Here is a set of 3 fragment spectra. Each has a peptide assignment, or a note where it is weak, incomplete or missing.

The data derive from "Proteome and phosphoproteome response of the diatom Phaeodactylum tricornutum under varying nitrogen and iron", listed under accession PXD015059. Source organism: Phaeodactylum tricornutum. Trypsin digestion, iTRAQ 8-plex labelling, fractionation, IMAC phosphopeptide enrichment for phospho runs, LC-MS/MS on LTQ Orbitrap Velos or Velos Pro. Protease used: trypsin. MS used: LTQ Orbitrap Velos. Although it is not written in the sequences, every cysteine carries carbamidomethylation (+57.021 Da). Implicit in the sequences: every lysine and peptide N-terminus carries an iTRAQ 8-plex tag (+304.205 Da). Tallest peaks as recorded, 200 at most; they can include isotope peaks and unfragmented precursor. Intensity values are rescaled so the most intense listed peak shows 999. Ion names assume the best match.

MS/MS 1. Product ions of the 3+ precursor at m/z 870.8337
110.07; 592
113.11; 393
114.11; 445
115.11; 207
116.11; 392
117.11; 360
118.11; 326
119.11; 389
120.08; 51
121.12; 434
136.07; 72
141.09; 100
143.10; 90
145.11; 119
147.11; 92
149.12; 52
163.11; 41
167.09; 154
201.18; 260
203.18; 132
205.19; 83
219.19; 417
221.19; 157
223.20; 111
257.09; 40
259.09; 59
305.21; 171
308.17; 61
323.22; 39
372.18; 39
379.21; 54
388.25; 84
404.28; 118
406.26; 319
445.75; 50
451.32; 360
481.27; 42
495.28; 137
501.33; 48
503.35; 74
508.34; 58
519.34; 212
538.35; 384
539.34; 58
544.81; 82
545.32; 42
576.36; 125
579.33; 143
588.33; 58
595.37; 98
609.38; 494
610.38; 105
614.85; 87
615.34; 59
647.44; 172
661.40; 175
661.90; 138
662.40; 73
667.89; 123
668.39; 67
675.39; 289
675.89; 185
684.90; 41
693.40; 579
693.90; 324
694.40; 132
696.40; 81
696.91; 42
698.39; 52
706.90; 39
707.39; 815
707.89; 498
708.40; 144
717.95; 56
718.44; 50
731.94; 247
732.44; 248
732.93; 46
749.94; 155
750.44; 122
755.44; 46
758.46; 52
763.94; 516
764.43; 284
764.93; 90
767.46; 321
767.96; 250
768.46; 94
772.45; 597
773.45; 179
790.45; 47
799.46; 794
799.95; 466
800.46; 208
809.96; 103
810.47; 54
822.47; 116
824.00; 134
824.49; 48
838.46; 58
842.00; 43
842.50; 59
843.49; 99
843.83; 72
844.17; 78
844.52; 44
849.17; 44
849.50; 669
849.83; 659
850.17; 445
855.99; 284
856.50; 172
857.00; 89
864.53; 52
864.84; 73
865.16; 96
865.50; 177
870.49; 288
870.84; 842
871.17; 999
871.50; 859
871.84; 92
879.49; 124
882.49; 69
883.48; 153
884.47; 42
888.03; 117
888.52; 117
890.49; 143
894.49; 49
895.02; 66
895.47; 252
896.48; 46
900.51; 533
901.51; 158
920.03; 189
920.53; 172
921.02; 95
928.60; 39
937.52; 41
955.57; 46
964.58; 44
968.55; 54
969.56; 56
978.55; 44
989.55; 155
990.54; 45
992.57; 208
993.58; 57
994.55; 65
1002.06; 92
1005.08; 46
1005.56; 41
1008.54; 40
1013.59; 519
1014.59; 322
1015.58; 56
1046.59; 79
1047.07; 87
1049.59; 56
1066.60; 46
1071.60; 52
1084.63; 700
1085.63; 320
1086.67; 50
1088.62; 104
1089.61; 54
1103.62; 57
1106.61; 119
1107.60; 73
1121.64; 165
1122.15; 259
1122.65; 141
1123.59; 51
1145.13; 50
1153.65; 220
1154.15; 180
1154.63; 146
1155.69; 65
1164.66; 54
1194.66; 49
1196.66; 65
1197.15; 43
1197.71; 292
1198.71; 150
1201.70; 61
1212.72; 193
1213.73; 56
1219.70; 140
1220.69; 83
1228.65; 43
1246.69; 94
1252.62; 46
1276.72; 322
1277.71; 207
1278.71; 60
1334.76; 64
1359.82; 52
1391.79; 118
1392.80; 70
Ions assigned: 451.32 (y1 +K), 538.35 (y2 +S), 609.38 (y3 +A), 772.45 (y4 +Y), 900.51 (y5 +Q), 1013.59 (y6 +L), 1084.63 (y7 +A), 1197.71 (y8 +L), 1334.76 (y9 +H), 667.89 (y9 2+), 1391.79 (y10 +G), 696.40 (y10 2+), 809.96 (y13 2+ +GGL), 895.02 (y15 2+ +GI), 1046.59 (y18 2+ +GVM[Oxidation]), 406.26 (b1 +T), 519.34 (b2 +I), 576.36 (b3 +G), 822.47 (b5 +VM[Oxidation]), 879.49 (b6 +G), 992.57 (b7 +I), 1049.59 (b8 +G), 1106.61 (b9 +G), 1219.70 (b10 +L), 1276.72 (b11 +G), 707.39 (b12 2+ +H), 763.94 (b13 2+ +L), 799.46 (b14 2+ +A), 855.99 (b15 2+ +L), 920.03 (b16 2+ +Q), 882.49 (y5-H2O), 883.48 (y5-NH3), 1066.60 (y7-H2O), 501.33 (b2-H2O), 1088.62 (b9-H2O), 1201.70 (b10-H2O), 1212.72 (b11-CH4SO), 698.39 (b12-H2O 2+), 790.45 (b14-H2O 2+), 964.58 (a7), 849.50 (prec-CH4SO 3+), 864.84 (prec-H2O 3+), 865.16 (prec-NH3 3+), 870.84 (prec 3+), 308.17 (int LGH), 379.21 (int GHLA), 110.07 (immonium H), 136.07 (immonium Y), 305.21 (cleaved tag), 113.11 (reporter), 114.11 (reporter), 115.11 (reporter), 116.11 (reporter), 117.11 (reporter), 118.11 (reporter), 119.11 (reporter), 121.12 (reporter), 610.38 (y3 M+1), 668.39 (y9 2+ M+1), 707.89 (b12 2+ M+1), 708.40 (b12 2+ M+2), 764.43 (b13 2+ M+1), 773.45 (y4 M+1), 799.95 (b14 2+ M+1), 800.46 (b14 2+ M+2), 849.83 (prec-CH4SO 3+ M+1), 850.17 (prec-CH4SO 3+ M+2), 856.50 (b15 2+ M+1), 857.00 (b15 2+ M+2), 871.17 (prec 3+ M+1), 871.50 (prec 3+ M+2), 871.84 (prec 3+ M+3), 901.51 (y5 M+1), 920.53 (b16 2+ M+1), 993.58 (b7 M+1), 1014.59 (y6 M+1), 1085.63 (y7 M+1), 1089.61 (b9-H2O M+1), 1198.71 (y8 M+1), 1213.73 (b11-CH4SO M+1), 1277.71 (b11 M+1), 1278.71 (b11 M+2), 1392.80 (y10 M+1)
Likeliest peptide: TIGVM[Oxidation]GIGGLGHLALQYASK 99%

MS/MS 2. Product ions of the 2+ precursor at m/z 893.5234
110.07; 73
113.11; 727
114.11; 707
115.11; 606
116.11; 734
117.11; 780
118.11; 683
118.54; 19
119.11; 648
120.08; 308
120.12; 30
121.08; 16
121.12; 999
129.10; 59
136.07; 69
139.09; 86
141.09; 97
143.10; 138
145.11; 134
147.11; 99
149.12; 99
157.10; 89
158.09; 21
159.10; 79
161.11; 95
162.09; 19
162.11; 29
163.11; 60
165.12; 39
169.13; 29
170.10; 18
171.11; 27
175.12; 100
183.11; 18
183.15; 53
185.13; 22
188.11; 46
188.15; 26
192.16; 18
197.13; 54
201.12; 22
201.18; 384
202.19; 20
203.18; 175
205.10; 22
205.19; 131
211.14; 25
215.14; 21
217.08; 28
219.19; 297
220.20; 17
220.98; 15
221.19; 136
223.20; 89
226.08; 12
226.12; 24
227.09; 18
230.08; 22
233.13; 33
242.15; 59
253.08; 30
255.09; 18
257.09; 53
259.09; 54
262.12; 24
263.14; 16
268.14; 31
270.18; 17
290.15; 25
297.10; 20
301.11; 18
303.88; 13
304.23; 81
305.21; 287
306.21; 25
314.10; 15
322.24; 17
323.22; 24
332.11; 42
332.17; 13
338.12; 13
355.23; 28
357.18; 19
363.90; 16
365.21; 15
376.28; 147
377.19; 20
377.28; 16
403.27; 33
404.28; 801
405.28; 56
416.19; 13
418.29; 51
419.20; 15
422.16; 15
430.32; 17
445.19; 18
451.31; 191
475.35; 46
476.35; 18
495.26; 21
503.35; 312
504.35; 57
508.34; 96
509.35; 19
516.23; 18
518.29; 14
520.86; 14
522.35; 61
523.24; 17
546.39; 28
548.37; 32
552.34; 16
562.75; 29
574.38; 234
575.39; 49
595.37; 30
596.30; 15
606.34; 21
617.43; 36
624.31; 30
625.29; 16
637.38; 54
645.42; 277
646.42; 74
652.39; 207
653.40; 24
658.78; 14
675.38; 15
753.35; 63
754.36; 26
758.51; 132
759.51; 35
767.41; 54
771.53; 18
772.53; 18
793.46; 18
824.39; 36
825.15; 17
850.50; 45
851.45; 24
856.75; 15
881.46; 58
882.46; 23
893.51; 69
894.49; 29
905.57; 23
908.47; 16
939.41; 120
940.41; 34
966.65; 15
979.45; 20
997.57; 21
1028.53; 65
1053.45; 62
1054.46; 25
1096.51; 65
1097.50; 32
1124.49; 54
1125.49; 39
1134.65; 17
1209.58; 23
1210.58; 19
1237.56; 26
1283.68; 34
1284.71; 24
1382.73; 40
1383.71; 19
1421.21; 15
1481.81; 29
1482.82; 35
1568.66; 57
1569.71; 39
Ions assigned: 451.31 (y1 +K), 508.34 (y2 +G), 595.37 (y3 +S), 652.39 (y4 +G), 767.41 (y5 +D), 881.46 (y6 +N), 1028.53 (y7 +F), 1283.68 (y10 +AAL), 1382.73 (y11 +V), 404.28 (b1 +V), 503.35 (b2 +V), 574.38 (b3 +A), 645.42 (b4 +A), 758.51 (b5 +L), 905.57 (b6 +F), 1134.65 (b8 +ND), 376.28 (a1), 475.35 (a2), 546.39 (a3), 893.51 (prec 2+), 242.15 (int VAA), 355.23 (int VAAL), 305.21 (cleaved tag), 113.11 (reporter), 114.11 (reporter), 115.11 (reporter), 116.11 (reporter), 117.11 (reporter), 118.11 (reporter), 119.11 (reporter), 120.12 (reporter), 121.12 (reporter), 306.21 (cleaved tag M+1), 377.28 (a1 M+1), 405.28 (b1 M+1), 476.35 (a2 M+1), 504.35 (b2 M+1), 509.35 (y2 M+1), 575.39 (b3 M+1), 646.42 (b4 M+1), 653.40 (y4 M+1), 759.51 (b5 M+1)
Likeliest peptide: VVAALFNDGSGK 99%

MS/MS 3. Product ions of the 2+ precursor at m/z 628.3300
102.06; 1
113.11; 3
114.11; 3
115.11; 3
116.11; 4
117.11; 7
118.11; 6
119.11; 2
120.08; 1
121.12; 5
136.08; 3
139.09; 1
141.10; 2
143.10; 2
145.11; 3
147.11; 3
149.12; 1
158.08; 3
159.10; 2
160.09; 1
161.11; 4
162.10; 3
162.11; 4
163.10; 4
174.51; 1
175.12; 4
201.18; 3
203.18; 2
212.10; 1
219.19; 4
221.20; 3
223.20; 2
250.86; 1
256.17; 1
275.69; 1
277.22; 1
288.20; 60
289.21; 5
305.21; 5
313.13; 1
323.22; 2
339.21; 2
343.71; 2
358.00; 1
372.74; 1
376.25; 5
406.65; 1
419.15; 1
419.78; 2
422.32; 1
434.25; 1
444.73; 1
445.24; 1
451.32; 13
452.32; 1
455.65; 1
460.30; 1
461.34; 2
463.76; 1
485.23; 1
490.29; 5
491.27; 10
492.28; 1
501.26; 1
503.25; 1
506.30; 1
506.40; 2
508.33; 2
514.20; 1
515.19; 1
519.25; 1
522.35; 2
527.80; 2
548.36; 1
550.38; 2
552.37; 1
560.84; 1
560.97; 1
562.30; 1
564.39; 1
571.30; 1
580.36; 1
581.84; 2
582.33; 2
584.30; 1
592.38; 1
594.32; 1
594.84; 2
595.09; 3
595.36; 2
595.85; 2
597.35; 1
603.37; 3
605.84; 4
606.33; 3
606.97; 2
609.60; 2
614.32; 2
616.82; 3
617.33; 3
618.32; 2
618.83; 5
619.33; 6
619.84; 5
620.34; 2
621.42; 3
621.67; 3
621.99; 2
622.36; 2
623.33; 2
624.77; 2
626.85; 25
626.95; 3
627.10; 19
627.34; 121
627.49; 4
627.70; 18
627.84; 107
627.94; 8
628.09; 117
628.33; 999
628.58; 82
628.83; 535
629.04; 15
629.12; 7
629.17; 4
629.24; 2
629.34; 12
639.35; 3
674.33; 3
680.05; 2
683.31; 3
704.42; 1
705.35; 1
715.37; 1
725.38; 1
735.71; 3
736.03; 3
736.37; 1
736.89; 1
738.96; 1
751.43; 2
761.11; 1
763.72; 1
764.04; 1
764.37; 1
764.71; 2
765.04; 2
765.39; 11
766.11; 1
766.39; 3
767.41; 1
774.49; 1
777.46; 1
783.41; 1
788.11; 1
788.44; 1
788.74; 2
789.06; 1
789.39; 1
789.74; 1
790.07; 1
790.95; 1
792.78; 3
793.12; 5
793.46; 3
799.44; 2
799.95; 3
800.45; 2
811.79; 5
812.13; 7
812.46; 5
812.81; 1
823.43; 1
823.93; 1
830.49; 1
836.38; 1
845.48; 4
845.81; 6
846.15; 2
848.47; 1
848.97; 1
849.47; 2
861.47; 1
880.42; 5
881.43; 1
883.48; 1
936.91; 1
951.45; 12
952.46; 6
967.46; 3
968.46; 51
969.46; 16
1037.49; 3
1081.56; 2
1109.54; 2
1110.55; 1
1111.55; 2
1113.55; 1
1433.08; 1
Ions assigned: 175.12 (y1 +R), 288.20 (y2 +L), 765.39 (y7), 880.42 (y8 +D), 376.25 (b1 +A), 491.27 (b2 +D), 725.38 (b4 +FS), 968.46 (b7 +GAD), 1081.56 (b8 +L), 619.33 (prec-H2O 2+), 628.33 (prec 2+), 305.21 (cleaved tag), 113.11 (reporter), 114.11 (reporter), 115.11 (reporter), 116.11 (reporter), 117.11 (reporter), 118.11 (reporter), 119.11 (reporter), 121.12 (reporter), 289.21 (y2 M+1), 492.28 (b2 M+1), 628.83 (prec 2+ M+1), 766.39 (y7 M+1), 969.46 (b7 M+1)
Likeliest peptide: ADFSGADLR 75%; or another sequence or form 25%